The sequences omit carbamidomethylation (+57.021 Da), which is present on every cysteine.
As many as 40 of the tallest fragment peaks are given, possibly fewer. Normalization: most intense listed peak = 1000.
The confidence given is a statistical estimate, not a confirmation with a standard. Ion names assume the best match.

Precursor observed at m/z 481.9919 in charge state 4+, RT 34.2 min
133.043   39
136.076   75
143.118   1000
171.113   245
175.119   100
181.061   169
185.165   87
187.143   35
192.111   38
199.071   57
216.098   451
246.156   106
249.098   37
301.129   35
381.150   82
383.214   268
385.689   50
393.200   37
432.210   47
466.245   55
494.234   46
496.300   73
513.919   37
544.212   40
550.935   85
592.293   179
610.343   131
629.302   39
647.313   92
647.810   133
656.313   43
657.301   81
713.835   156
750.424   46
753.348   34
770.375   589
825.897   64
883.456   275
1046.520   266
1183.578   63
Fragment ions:
- 175.119: y1
- 246.156: y2
- 383.214: y3
- 192.111: y3++
- 496.300: y4
- 610.343: y5
- 770.375: y6
- 385.689: y6++
- 883.456: y7
- 1046.520: y8
- 1183.578: y9
- 592.293: y9++
- 713.835: y11++
- 513.919: y12+++
- 171.113: b2
- 753.348: y6-NH3
- 647.810: y10-NH3++
- 825.897: y13-NH3++
- 143.118: a2
- 216.098: int(SQ)
- 301.129: int(HY)
- 381.150: int(DQH)
- 494.234: int(IDQH)
- 544.212: int(DQHY)
- 133.043: immonium C(cam)
- 136.076: immonium Y
First choice: AVSQIDQHYICNIHAR
Reliability: 99%
Error: +0.6 ppm
Matched intensity: 83%
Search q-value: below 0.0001
Taxon: Amycolatopsis mediterranei
Order taken from the database: A1-V2, S3-Q4, D6-Q7

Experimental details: The material is from Amycolatopsis mediterranei S699. Recorded for this sample: material: cells. Proteins were proteolysed with trypsin. The instrument was Q Exactive.